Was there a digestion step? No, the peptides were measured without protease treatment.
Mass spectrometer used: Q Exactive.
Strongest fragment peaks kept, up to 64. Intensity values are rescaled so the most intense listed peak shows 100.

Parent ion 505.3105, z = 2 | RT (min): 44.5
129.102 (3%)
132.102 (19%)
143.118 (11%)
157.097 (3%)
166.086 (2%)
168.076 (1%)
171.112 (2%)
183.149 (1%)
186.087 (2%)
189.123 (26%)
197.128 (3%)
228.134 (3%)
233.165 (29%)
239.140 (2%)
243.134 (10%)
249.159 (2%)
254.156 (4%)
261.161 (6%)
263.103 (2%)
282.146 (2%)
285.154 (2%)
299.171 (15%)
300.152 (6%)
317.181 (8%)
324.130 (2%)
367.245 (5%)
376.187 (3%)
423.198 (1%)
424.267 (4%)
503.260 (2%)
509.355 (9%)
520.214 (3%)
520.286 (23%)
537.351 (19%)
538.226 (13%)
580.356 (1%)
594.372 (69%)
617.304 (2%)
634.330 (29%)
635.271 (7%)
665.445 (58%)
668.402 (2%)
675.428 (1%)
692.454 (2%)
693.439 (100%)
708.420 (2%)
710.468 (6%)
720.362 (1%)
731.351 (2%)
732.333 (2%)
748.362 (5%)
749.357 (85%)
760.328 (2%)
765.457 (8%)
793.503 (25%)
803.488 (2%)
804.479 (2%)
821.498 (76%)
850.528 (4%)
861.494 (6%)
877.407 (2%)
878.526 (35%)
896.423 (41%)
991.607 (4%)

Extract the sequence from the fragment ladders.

The precursor, m/z 505.3105 with charge state 2+, has neutral mass 1008.606 Da.

The y series goes from the C-terminus, and its starting value is water plus a proton (19.018):
y1 132.102: +113.084 = L/I
y2 189.123: +57.021 = G
y3 317.181: +128.058 = Q
Gap between the last y ion and the whole peptide (MH+): 692.43 = a gap (residues unknown)

We read the b series from the N-terminus, starting from a proton (1.007):
b? 367.245: +366.238 = a gap (residues unknown)
b? 424.267: +57.022 = G
b? 537.351: +113.084 = L/I
b? 594.372: +57.021 = G
b? 693.439: +99.067 = V
b? 821.498: +128.059 = Q
b? 878.526: +57.028 = G
From the last b ion to the whole peptide (MH+ - H2O): 113.08 = L/I

The steps fix (366.238 Da)GLGVQGL, where a mass stands for residues that they leave open. L = Leu or Ile.

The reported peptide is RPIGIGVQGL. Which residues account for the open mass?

RPI accounts for the 366.238 gap (calc. 366.238).
Peptide mass: 1008.608 Da (calculated).

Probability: 0.99
Peak annotations: b7 at 693.439 | b8 at 821.498 | b6 at 594.372 | a7 at 665.445 | b9 at 878.526 | y2 at 189.123 | a8 at 793.503 | y1 at 132.102 | b5 at 537.351 | y3-H2O at 299.171 | a5 at 509.355 | y3 at 317.181 | y3-NH3 at 300.152 | b9-NH3 at 861.494 | b3 at 367.245 | a9 at 850.528 | b4 at 424.267 | int. GV at 157.097 | int. VQ at 228.134 | int. GV-CO at 129.102 | y2-H2O at 171.112 | int. QG at 186.087 | b8-H2O at 803.488 | int. GVQ at 285.154 | b8-NH3 at 804.479 | b7-H2O at 675.428